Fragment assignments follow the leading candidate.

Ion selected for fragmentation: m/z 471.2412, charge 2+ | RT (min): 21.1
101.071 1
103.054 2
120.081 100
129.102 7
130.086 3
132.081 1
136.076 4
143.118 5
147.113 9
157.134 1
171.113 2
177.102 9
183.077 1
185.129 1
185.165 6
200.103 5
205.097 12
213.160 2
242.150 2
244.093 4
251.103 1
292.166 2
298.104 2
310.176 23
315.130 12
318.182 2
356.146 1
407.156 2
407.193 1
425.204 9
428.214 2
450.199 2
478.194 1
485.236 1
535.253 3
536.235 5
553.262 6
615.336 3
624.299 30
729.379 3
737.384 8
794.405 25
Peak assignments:
y1 147.113
y2 310.176
y3 425.204
y4 553.262
y5 624.299
y6 737.384
y7 794.405
b2 205.097
b3 318.182
y1-H2O 129.102
y1-NH3 130.086
y2-H2O 292.166
y3-H2O 407.193
y4-H2O 535.253
y4-NH3 536.235
a2 177.102
internal-GI-CO 143.118
internal-IA-CO 157.134
internal-GI 171.113
internal-IA 185.129
internal-AQ 200.103
internal-GIA 242.150
internal-QD 244.093
internal-AQD 315.130
internal-QDY 407.156
internal-IAQD 428.214
internal-AQDY 478.194
immonium Q 101.071
immonium F 120.081
immonium Y 136.076
Call: FGIAQDYK [99%]
Modified residues: none | Elemental formula: C44H64N10O13 | Bond coverage: 7 of 7 | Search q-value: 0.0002 | Peptide ends: one end was not made by the enzyme

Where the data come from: Proteins were subjected to digestion with trypsin. Fragmentation = HCD.